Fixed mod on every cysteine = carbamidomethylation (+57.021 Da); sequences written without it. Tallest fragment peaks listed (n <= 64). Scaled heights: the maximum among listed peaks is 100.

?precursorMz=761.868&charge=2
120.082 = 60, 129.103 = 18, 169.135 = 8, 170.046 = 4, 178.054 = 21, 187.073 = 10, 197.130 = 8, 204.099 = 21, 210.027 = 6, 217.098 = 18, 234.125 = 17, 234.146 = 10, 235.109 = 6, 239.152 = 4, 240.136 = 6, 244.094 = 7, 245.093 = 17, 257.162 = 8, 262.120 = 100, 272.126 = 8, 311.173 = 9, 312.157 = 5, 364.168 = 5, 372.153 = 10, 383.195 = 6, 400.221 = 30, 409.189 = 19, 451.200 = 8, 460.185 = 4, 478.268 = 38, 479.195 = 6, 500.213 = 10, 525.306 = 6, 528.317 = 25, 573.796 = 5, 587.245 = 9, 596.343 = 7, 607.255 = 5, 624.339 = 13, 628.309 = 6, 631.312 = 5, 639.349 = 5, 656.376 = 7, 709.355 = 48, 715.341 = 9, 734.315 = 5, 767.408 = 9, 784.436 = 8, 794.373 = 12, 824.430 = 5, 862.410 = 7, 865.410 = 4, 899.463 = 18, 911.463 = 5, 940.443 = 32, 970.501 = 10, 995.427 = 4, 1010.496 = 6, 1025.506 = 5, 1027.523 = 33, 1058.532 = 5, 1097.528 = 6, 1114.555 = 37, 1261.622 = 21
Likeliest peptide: FNFSGADQQKPVNA - very high
Monoisotopic mass: 1521.7212 Da
Cleavages seen: 10 of 13
From protein: Energy-dependent translational throttle protein EttA (oleB, Q1Q5R4)
Location: 436-449
Taxon: Kuenenia stuttgartiensis
Measured neutral mass: 1521.721 Da
Peptide ends: one end was not made by the enzyme
Order taken from the database: F1-N2, P11-V12, N13-A14
Peak assignments:
- 120.082: imm(F)
- 169.135: internal PV-CO
- 187.073: y2-NH3
- 197.130: internal PV
- 204.099: y2
- 217.098: internal FS-H2O
- 234.125: a2
- 235.109: internal FS
- 244.094: internal DQ
- 245.093: b2-NH3
- 257.162: internal QK
- 262.120: b2
- 311.173: internal PVN
- 372.153: internal DQQ
- 383.195: y4-NH3
- 400.221: y4
- 409.189: b3
- 479.195: b4-NH3
- 528.317: y5
- 607.255: b6-NH3
- 631.312: y12 2+
- 639.349: y6-NH3
- 656.376: y6
- 767.408: y7-NH3
- 784.436: y7
- 899.463: y8
- 970.501: y9
- 995.427: b9
- 1010.496: y10-NH3
- 1027.523: y10
- 1097.528: y11-NH3
- 1114.555: y11
- 1261.622: y12

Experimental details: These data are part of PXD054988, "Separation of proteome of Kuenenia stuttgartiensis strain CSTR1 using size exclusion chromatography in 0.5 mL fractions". Sample source (organism): Candidatus Kuenenia stuttgartensis. Sample conditions: run type: fraction series; strain: CSTR1; material: cell extract; extract: size exclusion fraction F17 (0.5 mL); fraction: F17. Proteolytic enzyme: trypsin. Measured on Orbitrap Fusion (HCD).